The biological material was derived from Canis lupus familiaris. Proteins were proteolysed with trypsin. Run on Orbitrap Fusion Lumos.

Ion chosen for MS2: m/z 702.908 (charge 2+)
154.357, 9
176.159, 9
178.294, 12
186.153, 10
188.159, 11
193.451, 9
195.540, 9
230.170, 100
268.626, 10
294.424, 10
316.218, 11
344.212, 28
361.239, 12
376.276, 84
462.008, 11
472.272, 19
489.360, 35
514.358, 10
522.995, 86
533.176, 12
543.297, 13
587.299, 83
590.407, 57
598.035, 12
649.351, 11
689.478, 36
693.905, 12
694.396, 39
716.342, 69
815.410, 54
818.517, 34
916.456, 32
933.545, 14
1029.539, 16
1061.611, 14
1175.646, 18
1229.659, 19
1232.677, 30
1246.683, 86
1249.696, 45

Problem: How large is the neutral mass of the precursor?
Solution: 1403.801 Da; that is (m/z − 1.00728) times 2.

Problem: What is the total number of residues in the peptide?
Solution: Its length is 8 residues.

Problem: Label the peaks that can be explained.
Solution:
  376.276 y1
  489.360 y2
  590.407 y3
  689.478 y4
  818.517 y5
  933.545 y6
  1061.611 y7
  344.212 b1
  472.272 b2
  587.299 b3
  716.342 b4
  815.410 b5
  916.456 b6
  1029.539 b7
  316.218 a1
  693.905 prec-H2O++
  694.396 prec-NH3++
  230.170 whole tag

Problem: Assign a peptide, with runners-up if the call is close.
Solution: (+229.16)-NQDEVTLK(+229.16) (99%)

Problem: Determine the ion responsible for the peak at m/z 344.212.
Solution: You are looking at b1 at m/z 344.212, which corresponds to the first residue (N), charge 1+.

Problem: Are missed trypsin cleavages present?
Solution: It has none.